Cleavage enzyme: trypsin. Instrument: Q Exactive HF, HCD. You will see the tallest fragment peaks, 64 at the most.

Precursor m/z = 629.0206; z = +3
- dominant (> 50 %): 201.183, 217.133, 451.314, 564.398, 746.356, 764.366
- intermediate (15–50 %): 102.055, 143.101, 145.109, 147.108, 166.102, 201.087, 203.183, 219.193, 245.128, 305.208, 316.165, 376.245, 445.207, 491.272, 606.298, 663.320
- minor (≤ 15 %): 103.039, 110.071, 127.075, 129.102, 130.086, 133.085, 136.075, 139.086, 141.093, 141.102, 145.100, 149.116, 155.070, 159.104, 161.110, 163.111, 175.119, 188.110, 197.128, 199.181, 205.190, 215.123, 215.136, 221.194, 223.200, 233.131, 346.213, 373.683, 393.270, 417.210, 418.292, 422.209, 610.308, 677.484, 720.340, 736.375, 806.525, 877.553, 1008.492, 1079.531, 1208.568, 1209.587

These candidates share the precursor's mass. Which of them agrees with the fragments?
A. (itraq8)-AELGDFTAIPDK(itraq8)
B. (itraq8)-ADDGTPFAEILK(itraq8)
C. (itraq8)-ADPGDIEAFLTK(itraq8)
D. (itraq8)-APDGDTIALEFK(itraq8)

B, peptide (itraq8)-ADDGTPFAEILK(itraq8).

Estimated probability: 99%
Ion assignments: imm. E at 102.055; cleaved tag at 305.208; PFA internal at 316.165; b1 at 376.245; TPFA internal at 417.210; PFAE internal at 445.207; y1 at 451.314; b2 at 491.272; y2 at 564.398; b3 at 606.298; b4 at 663.320; y3 at 677.484; a5 at 736.375; b5-H2O at 746.356; b5 at 764.366; y4 at 806.525; y5 at 877.553; b7 at 1008.492; b8 at 1079.531; b9 at 1208.568